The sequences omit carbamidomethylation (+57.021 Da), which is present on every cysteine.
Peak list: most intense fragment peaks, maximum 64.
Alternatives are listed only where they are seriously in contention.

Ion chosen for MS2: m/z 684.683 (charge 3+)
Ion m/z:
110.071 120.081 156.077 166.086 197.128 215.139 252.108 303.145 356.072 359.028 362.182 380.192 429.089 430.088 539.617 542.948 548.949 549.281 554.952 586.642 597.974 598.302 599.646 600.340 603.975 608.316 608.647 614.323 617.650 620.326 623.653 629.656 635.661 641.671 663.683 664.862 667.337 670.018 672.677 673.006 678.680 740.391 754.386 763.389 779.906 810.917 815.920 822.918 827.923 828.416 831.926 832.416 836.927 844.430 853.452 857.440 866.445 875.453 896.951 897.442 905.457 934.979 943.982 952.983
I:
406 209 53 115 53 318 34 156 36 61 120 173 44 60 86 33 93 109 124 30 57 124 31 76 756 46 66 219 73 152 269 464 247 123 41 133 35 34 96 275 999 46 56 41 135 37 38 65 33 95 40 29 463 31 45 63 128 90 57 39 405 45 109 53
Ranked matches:
* EIHNTEERQKRQVTHF: 90%
Mods: none
Chemical formula: C87H138N30O28
Calculated monoisotopic mass: 2051.0297 Da
Intensity explained: 59%
From protein: Tyrosine-protein phosphatase non-receptor type 9 (PTPN9, P43378)
Organism: Homo sapiens
Observed mass: 2051.027 Da
Order not shown by the fragments: T5-E6, R8-T14
Ion assignments: H immonium 110.071, F immonium 120.081, y1 166.086, a2 215.139, internal HN 252.108, y2 303.145, b3-H2O 362.182, b3 380.192, y9++ 600.340, y14+++ 603.975, y15+++ 641.671, y10++ 664.862, precursor-H2O+++ 678.680, y12++ 779.906, b13-H2O++ 815.920, y13-H2O++ 827.923, y13-NH3++ 828.416, y13++ 836.927, b14-H2O++ 866.445, b14++ 875.453, y14-NH3++ 896.951, y14++ 905.457, b15-H2O++ 934.979, b15++ 943.982

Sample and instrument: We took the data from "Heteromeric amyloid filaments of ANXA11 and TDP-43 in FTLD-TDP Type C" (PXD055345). The sample originates from Homo sapiens. The proteins were cleaved with chymotrypsin. Mass spectrometer: Q Exactive Plus. Fragmentation method: HCD.